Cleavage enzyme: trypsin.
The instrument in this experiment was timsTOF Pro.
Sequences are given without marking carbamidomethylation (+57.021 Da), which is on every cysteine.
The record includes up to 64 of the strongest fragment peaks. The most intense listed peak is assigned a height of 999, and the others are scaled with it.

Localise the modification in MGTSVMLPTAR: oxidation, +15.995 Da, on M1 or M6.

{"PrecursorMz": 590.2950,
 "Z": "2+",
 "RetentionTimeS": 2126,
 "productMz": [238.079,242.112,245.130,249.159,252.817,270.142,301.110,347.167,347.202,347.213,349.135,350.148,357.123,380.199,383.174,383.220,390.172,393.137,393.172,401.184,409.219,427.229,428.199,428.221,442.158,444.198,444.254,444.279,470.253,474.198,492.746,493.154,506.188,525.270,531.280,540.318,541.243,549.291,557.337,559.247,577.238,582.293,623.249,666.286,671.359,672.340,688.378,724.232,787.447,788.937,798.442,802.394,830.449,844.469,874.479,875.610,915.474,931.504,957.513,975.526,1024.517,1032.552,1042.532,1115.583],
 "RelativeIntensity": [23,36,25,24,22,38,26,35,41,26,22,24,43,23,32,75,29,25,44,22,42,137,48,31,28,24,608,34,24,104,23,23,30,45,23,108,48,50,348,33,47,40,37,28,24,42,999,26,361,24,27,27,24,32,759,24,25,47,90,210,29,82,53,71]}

y6+ at 688.378, y7+ at 787.447 and y8+ at 874.479 will fit M1 but will not fit M6. Result: site M1, M(+15.99)GTSVMLPTAR.

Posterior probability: 99%
Peak identities: 242.112: b3-CH4SO+; 245.130: int. ML; 270.142: int. PTA; 347.202: y3+; 393.137: b4+; 427.229: y4-NH3+; 444.254: y4+; 474.198: b5-H2O+; 540.318: y5-NH3+; 557.337: y5+; 623.249: b6+; 672.340: b7-CH4SO+; 688.378: y6+; 787.447: y7+; 874.479: y8+; 957.513: y9-H2O+; 975.526: y9+; 1032.552: y10+